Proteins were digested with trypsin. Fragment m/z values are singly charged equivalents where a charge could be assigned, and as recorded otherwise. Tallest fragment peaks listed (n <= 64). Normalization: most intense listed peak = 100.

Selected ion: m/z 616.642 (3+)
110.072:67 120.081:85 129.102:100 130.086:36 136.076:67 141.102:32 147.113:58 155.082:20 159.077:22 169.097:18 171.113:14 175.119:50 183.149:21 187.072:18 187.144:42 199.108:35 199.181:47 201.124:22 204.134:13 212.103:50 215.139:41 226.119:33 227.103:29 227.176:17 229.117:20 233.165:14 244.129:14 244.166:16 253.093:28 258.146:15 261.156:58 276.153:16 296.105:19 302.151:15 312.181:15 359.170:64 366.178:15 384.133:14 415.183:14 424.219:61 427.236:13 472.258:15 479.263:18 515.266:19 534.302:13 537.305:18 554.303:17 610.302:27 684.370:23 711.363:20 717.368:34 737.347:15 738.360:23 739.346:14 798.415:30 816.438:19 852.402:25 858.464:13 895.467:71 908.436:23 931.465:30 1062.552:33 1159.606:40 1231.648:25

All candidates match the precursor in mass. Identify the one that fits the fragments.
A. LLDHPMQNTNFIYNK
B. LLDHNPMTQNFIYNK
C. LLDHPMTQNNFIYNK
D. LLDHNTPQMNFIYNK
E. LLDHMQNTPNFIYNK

E fits best. Per candidate, the matched b and y ions number 8 for A, 8 for B, 8 for C, 8 for D and 12 for E.

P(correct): 0.99
Fragment matches:
imm(H) 110.072
imm(F) 120.081
y1-H2O 129.102
y1-NH3 130.086
imm(Y) 136.076
y1 147.113
a2 199.181
b2 227.176
y2-NH3 244.129
y2 261.156
PNF internal 359.170
LDH internal 366.178
DHM internal 384.133
y3 424.219
PNFI internal 472.258
b4 479.263
y4 537.305
b5 610.302
y5 684.370
b6 738.360
y6 798.415
b7 852.402
y7 895.467